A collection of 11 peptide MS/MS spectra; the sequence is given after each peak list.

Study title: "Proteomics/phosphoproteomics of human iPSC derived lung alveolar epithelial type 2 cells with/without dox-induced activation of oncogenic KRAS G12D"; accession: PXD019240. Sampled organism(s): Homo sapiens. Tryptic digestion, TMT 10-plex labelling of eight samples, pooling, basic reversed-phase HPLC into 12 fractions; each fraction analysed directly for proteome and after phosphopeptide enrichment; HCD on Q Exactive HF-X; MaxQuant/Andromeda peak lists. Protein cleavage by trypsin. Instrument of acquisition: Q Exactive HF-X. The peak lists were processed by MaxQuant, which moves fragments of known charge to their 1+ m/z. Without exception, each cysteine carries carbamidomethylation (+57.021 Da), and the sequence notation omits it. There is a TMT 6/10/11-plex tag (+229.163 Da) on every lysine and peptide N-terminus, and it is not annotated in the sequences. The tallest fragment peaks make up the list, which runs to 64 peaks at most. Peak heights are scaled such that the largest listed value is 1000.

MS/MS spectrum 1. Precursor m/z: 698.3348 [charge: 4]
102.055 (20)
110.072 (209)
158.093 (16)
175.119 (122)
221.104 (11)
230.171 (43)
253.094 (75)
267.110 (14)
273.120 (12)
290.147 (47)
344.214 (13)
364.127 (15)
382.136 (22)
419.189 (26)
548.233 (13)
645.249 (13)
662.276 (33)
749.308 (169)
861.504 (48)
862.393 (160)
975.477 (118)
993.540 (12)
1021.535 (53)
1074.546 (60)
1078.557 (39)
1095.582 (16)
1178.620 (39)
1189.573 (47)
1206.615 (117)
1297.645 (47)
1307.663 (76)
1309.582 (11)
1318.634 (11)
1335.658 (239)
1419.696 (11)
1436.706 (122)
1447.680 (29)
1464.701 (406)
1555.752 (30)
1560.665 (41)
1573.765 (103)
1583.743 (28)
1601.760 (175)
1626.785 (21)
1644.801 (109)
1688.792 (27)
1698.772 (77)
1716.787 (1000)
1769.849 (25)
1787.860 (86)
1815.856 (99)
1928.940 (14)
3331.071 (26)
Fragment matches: {"175.12": "y1 +R", "290.15": "y2 +D", "419.19": "y3 +E", "548.23": "y4 +E", "662.28": "y5 +N", "749.31": "y6 +S", "862.39": "y7 +L", "975.48": "y8 +L", "1074.55": "y9 +V", "1189.57": "y10 +D", "344.21": "b1 +N", "861.50": "b3 +CK", "1021.54": "b4 +C", "1078.56": "b5 +G", "1206.62": "b6 +Q", "1335.66": "b7 +E", "1464.70": "b8 +E", "1601.76": "b9 +H", "1716.79": "b10 +D", "1815.86": "b11 +V", "1928.94": "b12 +L", "158.09": "y1-NH3", "273.12": "y2-NH3", "645.25": "y5-NH3", "1318.63": "b7-NH3", "1447.68": "b8-NH3", "1583.74": "b9-H2O", "1698.77": "b10-H2O", "993.54": "a4", "1178.62": "a6", "1307.66": "a7", "1436.71": "a8", "1573.77": "a9", "1688.79": "a10", "1787.86": "a11", "253.09": "int HD", "267.11": "int EH", "364.13": "int EHD-H2O", "382.14": "int EHD", "102.06": "immonium E", "110.07": "immonium H", "230.17": "tag ion"}
Candidate: NCKCGQEEHDVLLSNEEDR, near certain, 99%
Modifications: only the fixed ones; Theoretical neutral mass: 2789.3114 Da; Matched intensity: 92%; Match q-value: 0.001

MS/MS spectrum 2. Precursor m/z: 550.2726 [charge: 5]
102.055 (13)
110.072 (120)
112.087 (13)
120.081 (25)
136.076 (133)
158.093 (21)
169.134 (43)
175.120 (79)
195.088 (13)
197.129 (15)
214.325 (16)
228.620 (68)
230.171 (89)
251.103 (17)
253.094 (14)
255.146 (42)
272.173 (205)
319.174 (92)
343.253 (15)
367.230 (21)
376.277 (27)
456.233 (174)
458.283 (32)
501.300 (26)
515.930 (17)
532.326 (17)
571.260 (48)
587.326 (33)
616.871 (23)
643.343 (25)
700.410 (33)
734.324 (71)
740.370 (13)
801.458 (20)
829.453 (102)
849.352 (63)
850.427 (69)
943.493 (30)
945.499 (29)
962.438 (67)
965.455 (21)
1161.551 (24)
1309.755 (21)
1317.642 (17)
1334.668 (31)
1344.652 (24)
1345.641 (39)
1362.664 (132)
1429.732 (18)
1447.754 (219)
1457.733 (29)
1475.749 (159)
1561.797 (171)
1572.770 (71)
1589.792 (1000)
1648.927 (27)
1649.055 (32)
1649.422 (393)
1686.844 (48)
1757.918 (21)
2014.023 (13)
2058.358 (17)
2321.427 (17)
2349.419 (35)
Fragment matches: {"175.12": "y1 +R", "319.17": "y3 +GS", "456.23": "y4 +H", "228.62": "y4++", "571.26": "y5 +D", "734.32": "y6 +Y", "849.35": "y7 +D", "962.44": "y8 +L", "501.30": "b2 +RD", "850.43": "b5 +SFD", "965.46": "b6 +D", "1362.66": "b10", "1475.75": "b11 +L", "1589.79": "b12 +N", "1686.84": "b13 +P", "2014.02": "b16 +VLD", "158.09": "y1-NH3", "1161.55": "b8-NH3", "1344.65": "b10-H2O", "1345.64": "b10-NH3", "1457.73": "b11-H2O", "1572.77": "b12-NH3", "1334.67": "a10", "1447.75": "a11", "1561.80": "a12", "169.13": "int PV-CO", "195.09": "int HG", "197.13": "int PV", "253.09": "int DH", "110.07": "immonium H", "112.09": "immonium R-NH3", "120.08": "immonium F", "136.08": "immonium Y", "230.17": "tag ion"}
Candidate: RDSFDDRGPSLNPVLDYDHGSR, near certain, 99%
Modifications: only the fixed ones; Theoretical neutral mass: 2746.3262 Da; Matched intensity: 71%; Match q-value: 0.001

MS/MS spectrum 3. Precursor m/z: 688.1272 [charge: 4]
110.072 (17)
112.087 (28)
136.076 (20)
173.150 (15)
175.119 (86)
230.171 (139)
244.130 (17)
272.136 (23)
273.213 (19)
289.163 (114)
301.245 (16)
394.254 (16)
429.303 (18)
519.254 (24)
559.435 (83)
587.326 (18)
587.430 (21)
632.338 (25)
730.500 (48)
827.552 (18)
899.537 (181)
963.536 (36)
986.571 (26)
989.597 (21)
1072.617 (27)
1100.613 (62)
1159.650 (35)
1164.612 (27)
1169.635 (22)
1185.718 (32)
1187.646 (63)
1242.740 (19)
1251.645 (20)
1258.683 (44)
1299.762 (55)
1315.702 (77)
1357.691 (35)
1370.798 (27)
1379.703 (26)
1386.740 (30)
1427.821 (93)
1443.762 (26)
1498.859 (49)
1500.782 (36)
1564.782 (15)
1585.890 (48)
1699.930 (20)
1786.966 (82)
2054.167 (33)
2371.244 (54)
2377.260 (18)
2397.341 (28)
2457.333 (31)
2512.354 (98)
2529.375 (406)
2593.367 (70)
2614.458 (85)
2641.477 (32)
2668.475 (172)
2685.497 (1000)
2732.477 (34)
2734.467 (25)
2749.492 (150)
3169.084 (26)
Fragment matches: {"175.12": "y1 +R", "289.16": "y2 +N", "519.25": "y4 +TE", "632.34": "y5 +I", "989.60": "y6 +K", "1185.72": "y8 +PV", "1242.74": "y9 +G", "1299.76": "y10 +G", "1370.80": "y11 +A", "1427.82": "y12 +G", "1498.86": "y13 +A", "1585.89": "y14 +S", "1699.93": "y15 +N", "1786.97": "y16 +S", "587.43": "b1 +K", "963.54": "b4 +M(+15.99)ND", "1164.61": "b6 +SN", "1251.65": "b7 +S", "1379.70": "b9 +AG", "1564.78": "b12 +AGG", "272.14": "y2-NH3", "899.54": "b4-CH4SO", "986.57": "b5-CH4SO", "1100.61": "b6-CH4SO", "1187.65": "b7-CH4SO", "1258.68": "b8-CH4SO", "1315.70": "b9-CH4SO", "1386.74": "b10-CH4SO", "1443.76": "b11-CH4SO", "1500.78": "b12-CH4SO", "2054.17": "b15-CH4SO", "2397.34": "b18-CH4SO", "559.44": "a1", "2749.49": "precursor", "112.09": "immonium R-NH3", "230.17": "tag ion"}
Candidate: KM(+15.99)NDSNSAGAGGPVKITENR, near certain, 99%
Modifications: oxidation on M2; Theoretical neutral mass: 2748.4797 Da; Matched intensity: 44%; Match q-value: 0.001

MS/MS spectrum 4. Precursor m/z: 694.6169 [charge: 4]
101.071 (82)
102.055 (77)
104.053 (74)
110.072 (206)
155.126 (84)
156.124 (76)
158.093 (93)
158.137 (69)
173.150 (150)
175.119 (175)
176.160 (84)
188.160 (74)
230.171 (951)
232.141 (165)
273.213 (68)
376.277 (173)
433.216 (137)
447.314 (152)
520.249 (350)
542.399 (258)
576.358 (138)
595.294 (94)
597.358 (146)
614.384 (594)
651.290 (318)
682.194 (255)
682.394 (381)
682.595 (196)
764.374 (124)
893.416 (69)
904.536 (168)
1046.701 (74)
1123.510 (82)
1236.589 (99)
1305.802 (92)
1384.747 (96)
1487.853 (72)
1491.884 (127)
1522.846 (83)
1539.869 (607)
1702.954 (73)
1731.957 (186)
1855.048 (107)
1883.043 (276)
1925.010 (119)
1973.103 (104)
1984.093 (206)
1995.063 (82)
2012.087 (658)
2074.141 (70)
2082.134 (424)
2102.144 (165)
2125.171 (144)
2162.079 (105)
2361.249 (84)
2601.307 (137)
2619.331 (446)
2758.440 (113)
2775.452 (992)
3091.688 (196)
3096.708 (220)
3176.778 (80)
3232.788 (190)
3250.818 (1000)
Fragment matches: {"175.12": "y1 +R", "433.22": "y5", "520.25": "y6 +S", "651.29": "y7 +M", "764.37": "y8 +I", "893.42": "y9 +E", "1123.51": "y11 +TE", "1236.59": "y12 +I", "2162.08": "y19", "614.38": "b3 +IRD", "1539.87": "b10", "1883.04": "b13 +ITE", "2012.09": "b14 +E", "2125.17": "b15 +I", "158.09": "y1-NH3", "597.36": "b3-NH3", "1522.85": "b10-NH3", "1995.06": "b14-NH3", "1855.05": "a13", "1984.09": "a14", "2775.45": "precursor", "101.07": "immonium Q", "102.06": "immonium E", "104.05": "immonium M", "230.17": "tag ion"}
Candidate: IRDPNQGGKDITEEIMSGGGSR, very likely, 90%
Modifications: only the fixed ones; Theoretical neutral mass: 2774.4387 Da; Matched intensity: 49%; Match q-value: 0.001

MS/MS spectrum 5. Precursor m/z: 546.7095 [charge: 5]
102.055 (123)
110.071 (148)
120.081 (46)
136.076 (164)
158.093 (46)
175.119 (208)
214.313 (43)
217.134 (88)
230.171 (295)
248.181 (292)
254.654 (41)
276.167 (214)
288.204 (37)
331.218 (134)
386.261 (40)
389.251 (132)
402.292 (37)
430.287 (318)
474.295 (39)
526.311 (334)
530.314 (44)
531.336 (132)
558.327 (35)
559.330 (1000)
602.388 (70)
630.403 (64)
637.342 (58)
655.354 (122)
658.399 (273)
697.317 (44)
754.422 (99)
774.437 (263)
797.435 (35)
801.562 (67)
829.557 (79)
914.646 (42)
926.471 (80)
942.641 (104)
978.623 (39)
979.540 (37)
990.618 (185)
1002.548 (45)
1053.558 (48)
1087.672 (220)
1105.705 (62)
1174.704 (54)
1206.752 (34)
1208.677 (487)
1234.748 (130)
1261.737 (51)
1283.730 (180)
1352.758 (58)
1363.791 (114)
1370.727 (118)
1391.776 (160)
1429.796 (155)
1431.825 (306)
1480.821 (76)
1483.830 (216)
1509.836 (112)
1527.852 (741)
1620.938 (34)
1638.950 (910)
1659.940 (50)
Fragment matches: {"990.62": "y4", "1087.67": "y5 +P", "1174.70": "y6 +S", "1261.74": "y7 +S", "474.30": "b2 +ML", "978.62": "b4 +FK", "1208.68": "b6 +DD", "120.08": "immonium F", "136.08": "immonium Y", "230.17": "tag ion"}
Candidate: MLFKDDYPSSPPKCK, very likely, 90%
Modifications: only the fixed ones; Theoretical neutral mass: 2728.5104 Da; Matched intensity: 16%; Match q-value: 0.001

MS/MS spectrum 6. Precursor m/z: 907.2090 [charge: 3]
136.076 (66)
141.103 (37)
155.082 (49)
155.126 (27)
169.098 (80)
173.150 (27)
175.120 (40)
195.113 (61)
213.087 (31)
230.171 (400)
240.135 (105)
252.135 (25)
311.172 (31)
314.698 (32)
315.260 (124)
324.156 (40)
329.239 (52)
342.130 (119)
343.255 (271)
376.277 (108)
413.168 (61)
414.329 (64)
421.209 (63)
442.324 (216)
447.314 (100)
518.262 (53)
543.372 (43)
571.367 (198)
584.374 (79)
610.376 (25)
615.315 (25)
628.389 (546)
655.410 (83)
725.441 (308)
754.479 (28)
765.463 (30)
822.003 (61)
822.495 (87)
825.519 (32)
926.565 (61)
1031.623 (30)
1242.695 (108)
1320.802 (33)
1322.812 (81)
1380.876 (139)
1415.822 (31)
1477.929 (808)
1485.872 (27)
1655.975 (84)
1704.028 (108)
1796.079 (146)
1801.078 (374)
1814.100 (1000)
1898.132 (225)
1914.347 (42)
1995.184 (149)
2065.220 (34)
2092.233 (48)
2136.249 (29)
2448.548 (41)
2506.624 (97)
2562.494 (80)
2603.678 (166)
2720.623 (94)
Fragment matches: {"376.28": "y1 +K", "447.31": "y2 +A", "584.37": "y3 +H", "655.41": "y4 +A", "754.48": "y5 +V", "825.52": "y6 +A", "926.57": "y7 +T", "1380.88": "y9 +PK", "1477.93": "y10 +P", "1704.03": "y12 +PE", "1801.08": "y13 +P", "1898.13": "y14 +P", "1995.18": "y15 +P", "2092.23": "y16 +P", "343.26": "b1 +L", "442.32": "b2 +V", "571.37": "b3 +E", "628.39": "b4 +G", "725.44": "b5 +P", "822.50": "b6 +P", "1242.70": "b10", "2065.22": "b16", "2136.25": "b17 +A", "610.38": "b4-H2O", "315.26": "a1", "414.33": "a2", "543.37": "a3", "155.08": "int GP", "195.11": "int PP", "252.14": "int GPP", "324.16": "int PPE", "421.21": "int PPPE", "518.26": "int PPPPE", "615.32": "int PPPPPE", "230.17": "tag ion"}
Candidate: LVEGPPPPPEPPKTAVAHAK, near certain, 99%
Modifications: only the fixed ones; Theoretical neutral mass: 2718.6041 Da; Matched intensity: 65%; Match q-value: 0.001

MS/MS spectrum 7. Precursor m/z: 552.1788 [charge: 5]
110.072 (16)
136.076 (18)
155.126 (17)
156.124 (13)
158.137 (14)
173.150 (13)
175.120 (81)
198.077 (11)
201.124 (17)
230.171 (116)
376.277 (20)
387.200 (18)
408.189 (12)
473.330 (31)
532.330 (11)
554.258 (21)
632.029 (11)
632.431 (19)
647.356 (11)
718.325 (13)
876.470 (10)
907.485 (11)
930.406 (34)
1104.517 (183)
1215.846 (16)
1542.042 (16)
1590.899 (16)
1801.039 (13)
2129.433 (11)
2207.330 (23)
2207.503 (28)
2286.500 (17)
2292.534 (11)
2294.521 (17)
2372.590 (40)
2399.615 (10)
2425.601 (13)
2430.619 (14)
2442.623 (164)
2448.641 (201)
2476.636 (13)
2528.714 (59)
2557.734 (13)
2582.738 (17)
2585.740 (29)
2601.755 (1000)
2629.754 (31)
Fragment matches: {"376.28": "y1 +K", "473.33": "y2 +P", "1542.04": "y8", "1215.85": "b5", "230.17": "tag ion"}
Candidate: TVKAKPVKASKPK, very likely, 90%
Modifications: only the fixed ones; Theoretical neutral mass: 2755.8593 Da; Matched intensity: 8%; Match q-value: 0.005

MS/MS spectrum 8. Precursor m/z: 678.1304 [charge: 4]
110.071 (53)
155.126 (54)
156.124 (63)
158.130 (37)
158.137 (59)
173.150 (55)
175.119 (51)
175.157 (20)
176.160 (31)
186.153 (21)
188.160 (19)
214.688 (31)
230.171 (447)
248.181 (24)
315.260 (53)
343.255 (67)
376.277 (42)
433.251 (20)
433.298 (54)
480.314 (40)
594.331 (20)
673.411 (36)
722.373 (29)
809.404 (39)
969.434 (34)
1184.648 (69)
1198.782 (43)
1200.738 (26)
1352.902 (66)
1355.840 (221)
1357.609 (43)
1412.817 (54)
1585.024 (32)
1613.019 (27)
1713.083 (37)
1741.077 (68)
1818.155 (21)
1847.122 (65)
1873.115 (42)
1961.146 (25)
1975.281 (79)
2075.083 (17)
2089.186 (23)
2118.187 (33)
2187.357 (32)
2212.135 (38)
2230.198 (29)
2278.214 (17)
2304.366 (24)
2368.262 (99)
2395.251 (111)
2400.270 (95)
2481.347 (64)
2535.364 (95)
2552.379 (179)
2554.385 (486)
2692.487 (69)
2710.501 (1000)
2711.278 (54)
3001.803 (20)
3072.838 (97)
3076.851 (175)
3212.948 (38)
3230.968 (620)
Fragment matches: {"376.28": "y1 +K", "433.30": "y2 +G", "722.37": "y4 +EC", "809.40": "y5 +S", "969.43": "y6 +C", "1357.61": "y9 +PYQ", "2230.20": "y13", "343.26": "b1 +I", "480.31": "b2 +H", "1352.90": "b6", "1613.02": "b8 +PY", "1741.08": "b9 +Q", "315.26": "a1", "1585.02": "a8", "1713.08": "a9", "110.07": "immonium H", "230.17": "tag ion"}
Candidate: IHTGKKPYQCSECGK, very likely, 90%
Modifications: only the fixed ones; Theoretical neutral mass: 2708.4914 Da; Matched intensity: 20%; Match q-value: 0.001

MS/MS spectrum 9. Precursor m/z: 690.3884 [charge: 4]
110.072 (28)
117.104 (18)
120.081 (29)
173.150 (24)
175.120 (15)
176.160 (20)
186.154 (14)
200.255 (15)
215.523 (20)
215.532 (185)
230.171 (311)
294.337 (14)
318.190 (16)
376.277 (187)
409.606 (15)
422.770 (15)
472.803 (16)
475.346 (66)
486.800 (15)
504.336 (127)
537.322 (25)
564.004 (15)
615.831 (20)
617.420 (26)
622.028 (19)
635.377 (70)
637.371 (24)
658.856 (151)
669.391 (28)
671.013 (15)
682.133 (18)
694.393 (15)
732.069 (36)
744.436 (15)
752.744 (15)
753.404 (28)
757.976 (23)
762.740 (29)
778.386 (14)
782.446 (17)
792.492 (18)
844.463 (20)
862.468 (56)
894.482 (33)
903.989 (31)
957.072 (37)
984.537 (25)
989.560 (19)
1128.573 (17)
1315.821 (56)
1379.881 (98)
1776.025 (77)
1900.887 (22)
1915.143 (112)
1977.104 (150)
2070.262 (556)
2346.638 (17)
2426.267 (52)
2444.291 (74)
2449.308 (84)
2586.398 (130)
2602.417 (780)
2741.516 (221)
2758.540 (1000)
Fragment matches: {"376.28": "y1 +K", "475.35": "y2 +V", "635.38": "y3 +C", "318.19": "y3++", "782.45": "y4 +F", "422.77": "b3++ +EKQ", "486.80": "b4++ +Q", "537.32": "b5++ +T", "1776.03": "b10", "1977.10": "b12 +SN", "2758.54": "precursor", "120.08": "immonium F", "230.17": "tag ion"}
Candidate: EKQQTNSKGSSNFCVK, very likely, 90%
Modifications: only the fixed ones; Theoretical neutral mass: 2757.5255 Da; Matched intensity: 36%; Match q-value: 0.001

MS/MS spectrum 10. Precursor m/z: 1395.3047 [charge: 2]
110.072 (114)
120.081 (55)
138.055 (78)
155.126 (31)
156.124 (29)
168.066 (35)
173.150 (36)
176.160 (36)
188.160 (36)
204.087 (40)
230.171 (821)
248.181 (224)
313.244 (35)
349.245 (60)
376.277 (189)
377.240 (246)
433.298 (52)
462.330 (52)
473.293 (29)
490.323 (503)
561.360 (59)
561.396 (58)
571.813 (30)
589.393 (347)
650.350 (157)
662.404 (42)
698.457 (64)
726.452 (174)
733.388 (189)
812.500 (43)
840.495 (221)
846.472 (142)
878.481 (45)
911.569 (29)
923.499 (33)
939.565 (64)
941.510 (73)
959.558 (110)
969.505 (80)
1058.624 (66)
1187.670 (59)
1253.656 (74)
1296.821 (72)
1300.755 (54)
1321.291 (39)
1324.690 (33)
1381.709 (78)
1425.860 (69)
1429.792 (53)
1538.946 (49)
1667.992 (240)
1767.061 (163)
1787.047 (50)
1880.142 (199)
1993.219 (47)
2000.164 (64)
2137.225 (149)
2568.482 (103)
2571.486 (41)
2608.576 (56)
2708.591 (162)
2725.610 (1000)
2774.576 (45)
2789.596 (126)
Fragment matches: {"376.28": "y1 +K", "650.35": "y3 +CN", "377.24": "b1 +F", "490.32": "b2 +L", "589.39": "b3 +V", "726.45": "b4 +H", "840.50": "b5 +N", "939.57": "b6 +V", "1296.82": "b7 +K", "1425.86": "b8 +E", "1538.95": "b9 +L", "1667.99": "b10 +E", "1767.06": "b11 +V", "1880.14": "b12 +L", "1993.22": "b13 +L", "473.29": "y2-NH3", "733.39": "y4-CH4SO", "846.47": "y5-CH4SO", "959.56": "y6-CH4SO", "1058.62": "y7-CH4SO", "1187.67": "y8-CH4SO", "1300.76": "y9-CH4SO", "1429.79": "y10-CH4SO", "1787.05": "y11-CH4SO", "2000.16": "y13-CH4SO", "2137.23": "y14-CH4SO", "349.25": "a1", "462.33": "a2", "561.40": "a3", "698.46": "a4", "812.50": "a5", "911.57": "a6", "2789.60": "precursor", "110.07": "immonium H", "120.08": "immonium F", "230.17": "tag ion"}
Candidate: FLVHNVKELEVLLM(+15.99)CNK, near certain, 99%
Modifications: oxidation on M14; Theoretical neutral mass: 2788.5952 Da; Matched intensity: 66%; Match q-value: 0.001

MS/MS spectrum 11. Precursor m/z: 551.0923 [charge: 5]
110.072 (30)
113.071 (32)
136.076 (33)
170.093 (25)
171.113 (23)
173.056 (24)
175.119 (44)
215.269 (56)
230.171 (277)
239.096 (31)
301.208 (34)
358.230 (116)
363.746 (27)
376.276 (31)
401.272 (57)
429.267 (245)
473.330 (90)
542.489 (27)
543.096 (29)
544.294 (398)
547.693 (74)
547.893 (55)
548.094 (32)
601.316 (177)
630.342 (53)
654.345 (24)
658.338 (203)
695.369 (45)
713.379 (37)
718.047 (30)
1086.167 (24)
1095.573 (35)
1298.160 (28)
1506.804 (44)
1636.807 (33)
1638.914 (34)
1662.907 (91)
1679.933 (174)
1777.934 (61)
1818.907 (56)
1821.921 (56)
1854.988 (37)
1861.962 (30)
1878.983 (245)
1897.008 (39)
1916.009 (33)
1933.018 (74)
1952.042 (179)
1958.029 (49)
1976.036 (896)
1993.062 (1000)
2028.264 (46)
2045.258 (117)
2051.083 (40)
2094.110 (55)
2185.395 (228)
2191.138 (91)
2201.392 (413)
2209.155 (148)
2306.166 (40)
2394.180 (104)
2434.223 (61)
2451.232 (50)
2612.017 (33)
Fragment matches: {"376.28": "y1 +K", "473.33": "y2 +P", "363.75": "y4++ +PR", "1679.93": "y11", "1993.06": "y14 +PTD", "2094.11": "y15 +T", "2451.23": "y20", "301.21": "b1 +A", "358.23": "b2 +G", "429.27": "b3 +A", "544.29": "b4 +D", "601.32": "b5 +G", "658.34": "b6 +G", "1506.80": "y10-NH3", "1662.91": "y11-NH3", "1777.93": "y12-NH3", "1878.98": "y13-NH3", "1976.04": "y14-NH3", "2191.14": "y17-NH3", "1095.57": "y17-H2O++", "2306.17": "y18-NH3", "2434.22": "y20-NH3", "401.27": "a3", "630.34": "a6", "547.69": "precursor-NH3^5", "173.06": "int DG", "136.08": "immonium Y", "230.17": "tag ion", "547.89": "precursor-NH3^5 isotope", "548.09": "precursor-NH3^5 2nd isotope"}
Candidate: AGADGGTPTDRYNSYNRPRPK, near certain, 99%
Modifications: only the fixed ones; Theoretical neutral mass: 2750.4254 Da; Matched intensity: 68%; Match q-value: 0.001